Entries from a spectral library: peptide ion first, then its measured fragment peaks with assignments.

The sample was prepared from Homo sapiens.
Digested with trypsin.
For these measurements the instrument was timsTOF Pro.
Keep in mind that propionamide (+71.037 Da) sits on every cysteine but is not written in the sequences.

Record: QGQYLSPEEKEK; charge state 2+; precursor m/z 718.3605
247.110 3
252.098 4
258.149 9 y2-18
259.095 4
264.132 2
296.137 6 b3-18
297.120 33 b3-17
304.127 3
314.128 4
314.149 11 b3
356.146 6 internal-PEE
371.191 3 y6-18^2
373.171 2
377.135 3
386.244 5 y3-18
389.190 2
391.199 2
404.227 2
404.254 12 y3
410.209 3
414.186 2
415.156 6
416.165 2
424.214 3
431.200 2
432.189 23
433.200 4
443.176 5 internal-SPEE
449.203 3
449.217 8 a4
459.198 10 b4-18
460.183 26 b4-17
462.231 5
477.198 2
477.216 7 b4
484.240 5 internal-PEEK
501.213 2
512.182 2
515.283 2 y4-18
528.250 3
533.296 6 y4
543.760 2
544.287 6
556.238 3
561.789 4 y9^2
561.802 2
566.300 3
568.259 2
571.275 6
572.279 9 b5-18
585.287 2
590.294 13 b5
591.309 3
595.273 9
608.311 3
613.287 9 internal-PEEKE
613.303 3
616.815 9 y10-18^2
618.304 4
625.815 11 y10^2
636.851 3
642.287 3
642.317 3
643.273 4
645.300 2 b11^2
645.312 3 y5-17
654.348 4
655.329 3
659.317 8 b6-18
660.288 3 b6-17
661.301 5
676.392 4
677.321 3 b6
700.303 5
700.317 7
700.353 4
700.836 12
701.337 17
704.340 3
709.353 37 prec-18^2
709.851 67 prec-17^2
759.389 83 y6
784.352 3
811.396 3
813.406 3
828.406 3 y7-18
829.378 3 y7-17
832.409 3
846.421 100 y7
846.454 3
875.408 2
885.410 5 b8-18
942.497 4
959.505 49 y8
977.463 2
1122.564 19 y9
1142.546 4 b10-18
1250.613 5 y10
1251.610 5 y10 M+1
1272.576 5 b11-17
Est. probability: 99%

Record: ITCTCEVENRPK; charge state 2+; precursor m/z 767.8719
254.160 12
266.074 12
266.149 14
272.118 9
304.091 12
349.122 9
349.195 13
358.140 10
361.193 13 a3
371.179 14 b3-18
371.191 11
372.182 16
383.247 10 y3-17
385.210 30
387.221 20
408.232 10
408.966 12
410.213 17
450.150 12 internal-CTC
471.194 7
472.228 9 b4-18
487.176 10
504.202 10
506.729 13
513.225 11
514.318 10 y4
515.311 26
523.201 13
535.231 12
542.251 17
551.190 13 internal-TCTC
574.281 18
575.216 18
575.253 10
581.222 12
585.200 17
590.815 14
619.180 7
619.333 7
626.322 17 y5-17
643.348 70 y5
644.223 13
644.342 9
644.789 14
645.356 9
646.802 13
652.271 12
652.283 11 y10-17^2
655.358 12
656.336 8
660.803 78 y10^2
662.799 14
682.247 13
692.335 12
694.313 13
701.239 9
709.899 11
710.502 9
710.846 18
711.331 80 y11^2
711.365 11
711.830 87 y11^2 M+1
715.863 14
717.335 9
724.337 9
727.433 10
737.391 11
742.351 13
742.421 54 y6
744.387 12
751.368 7
758.369 13
759.811 9
759.867 58
801.401 8
802.350 9
803.347 15
829.433 14
830.356 12
840.478 11
865.442 14
871.458 38 y7
874.418 10
900.406 8
913.927 22
989.505 16
1045.506 76 y8
1128.566 7 y9-18
1129.559 10
1146.553 100 y9
1156.518 11
1183.520 9
1185.570 7
1200.556 7
1200.610 8
1247.594 19
1301.580 8
1320.593 12 y10
1405.624 15
1421.652 8 y11
Est. probability: 99%

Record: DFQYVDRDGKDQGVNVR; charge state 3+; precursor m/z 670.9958
235.110 26 a2
255.131 4
263.105 15 b2
280.133 10
306.156 4
388.232 8 y3
391.165 13 b3
403.203 4
435.231 6
453.518 4
453.561 4
458.760 7
486.771 17 y9^2
487.299 9 y4
496.168 4
524.219 4
525.238 4
526.221 4
535.275 5 y10-18^2
544.321 38 y5
545.778 4
554.135 4
554.228 22 b4
555.656 5
572.284 10
572.591 4
574.279 4
577.623 5
577.637 8
577.952 23
578.965 4
582.746 4
583.628 15 y15^3
583.963 39
603.788 5 b10-18^2
606.189 4
613.289 5
614.314 5
621.310 6
622.331 20 y11^2
625.276 4
627.311 8
632.651 13 y16^3
632.988 21 y16^3 M+1
635.253 4
645.313 5
649.316 6
655.359 7 y6-17
659.325 8
660.308 5
662.289 4
662.309 5
663.499 4
665.325 21 prec-17^3
672.681 4
679.846 18 y12^2
680.345 20 y12^2 M+1
680.827 4
681.754 4
696.295 4
702.337 5
720.859 4 y13-17^2
729.353 5
729.378 65 y13^2
734.831 9
734.867 4
756.275 4
768.902 16
770.375 6 y7-17
774.251 4
786.375 7
787.405 37 y7
793.874 5
801.900 5 y14-18^2
802.394 8 y14-17^2
803.399 9
804.418 11
806.411 5
810.372 11
810.909 100 y14^2
816.418 5
817.350 6
822.290 4
834.408 19
836.423 4
857.914 5
866.427 22 y15-17^2
867.915 6
874.938 52 y15^2
876.457 8
885.931 6
886.458 4
923.455 5
944.458 5
953.967 5
962.469 7
972.521 5 y9
1039.458 6 b8
1040.442 7
1041.459 10
Est. probability: 99%

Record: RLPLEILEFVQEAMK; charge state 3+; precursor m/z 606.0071
229.123 4
242.134 3
243.139 8
249.126 3
258.109 6 internal-QE
272.199 3
277.122 3
284.203 3
287.113 2
322.172 3
329.143 5 internal-QEA
330.160 3
347.203 2
348.159 6
349.195 9 y3
352.201 4
360.223 4
375.199 4 internal-FVQ
377.190 3
385.169 3
417.789 5
418.271 4 b7^2
428.212 3 internal-VQEA
430.234 3
441.682 3
442.174 3
457.241 4
460.190 3
460.224 8 y4-18
478.235 13 y4
478.256 4
480.321 5
480.336 9 b4
481.241 3
483.264 3
501.227 4
504.269 4
529.776 3
530.272 4
547.292 3
554.227 4
559.346 3
565.359 4
565.373 2
575.280 3
581.373 4 a5
581.386 5
588.227 5
588.280 6 y5-18
589.261 6 y5-17
591.361 3 b5-18
592.371 4
593.358 3
597.397 3
608.292 5
608.393 4
609.371 100 b5
616.262 2
617.339 3
626.390 3
653.415 3
667.400 2
677.431 4
678.377 3
694.461 32 a6
695.474 3
696.452 4
704.461 2
705.359 39 y6
707.353 6
709.371 3
722.456 79 b6
723.432 2
735.340 2
738.403 2
757.365 3
797.459 3
807.542 18 a7
818.396 3
835.544 16 b7
836.536 3
837.546 4
852.427 44 y7
853.443 2
855.451 3
865.419 3
867.529 3
899.524 3
937.588 3
942.575 3
964.560 6
964.579 9 b8
965.447 3
965.583 13
981.466 32 y8
981.587 2
982.504 8
1094.549 13 y9
1096.563 3
1111.645 4 b9
Est. probability: 99%